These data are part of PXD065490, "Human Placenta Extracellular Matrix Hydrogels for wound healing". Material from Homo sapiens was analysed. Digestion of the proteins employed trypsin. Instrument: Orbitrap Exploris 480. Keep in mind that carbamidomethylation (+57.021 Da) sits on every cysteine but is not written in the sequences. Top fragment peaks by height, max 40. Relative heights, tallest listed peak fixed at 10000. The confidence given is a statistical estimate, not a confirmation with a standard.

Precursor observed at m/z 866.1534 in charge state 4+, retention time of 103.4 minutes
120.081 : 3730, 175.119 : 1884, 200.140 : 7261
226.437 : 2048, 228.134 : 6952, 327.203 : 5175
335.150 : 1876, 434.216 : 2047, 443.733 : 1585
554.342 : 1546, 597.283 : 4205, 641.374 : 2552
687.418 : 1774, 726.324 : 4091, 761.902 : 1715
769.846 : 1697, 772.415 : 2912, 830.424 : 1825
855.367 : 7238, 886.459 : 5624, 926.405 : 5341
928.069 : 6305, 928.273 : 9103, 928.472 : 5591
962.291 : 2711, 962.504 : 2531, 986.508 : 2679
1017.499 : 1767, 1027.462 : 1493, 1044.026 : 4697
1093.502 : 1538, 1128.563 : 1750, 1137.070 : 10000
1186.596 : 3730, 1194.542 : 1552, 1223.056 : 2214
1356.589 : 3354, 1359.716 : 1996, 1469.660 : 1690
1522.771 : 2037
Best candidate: IRVGQSMNMGSDFDVFAHITNNTAEEYVCR [high, 90%]
Modified residues: only the fixed ones
Monoisotopic mass: 3460.5598 Da
Share of listed intensity explained: 43%
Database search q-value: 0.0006
From protein: Protein-glutamine gamma-glutamyltransferase 2 (TGM2, P21980)
Stretches of unproven order: I1-Q5, S11-D12, F13-D14, V15-H18, T20-N22
Assigned peaks:
* 855.367 = y6
* 886.459 = b8
* 926.405 = y7
* 597.283 = y4
* 726.324 = y5
* 120.081 = imm. F
* 1356.589 = y11
* 772.415 = b7
* 641.374 = b6
* 1223.056 = y21^2
* 434.216 = y3
* 175.119 = y1
* 335.150 = y2
* 1017.499 = b9
* 769.846 = b14^2
* 1469.660 = y12
* 443.733 = b8^2
* 1194.542 = y20^2
* 554.342 = b5
* 1093.502 = y18^2
* 1027.462 = y8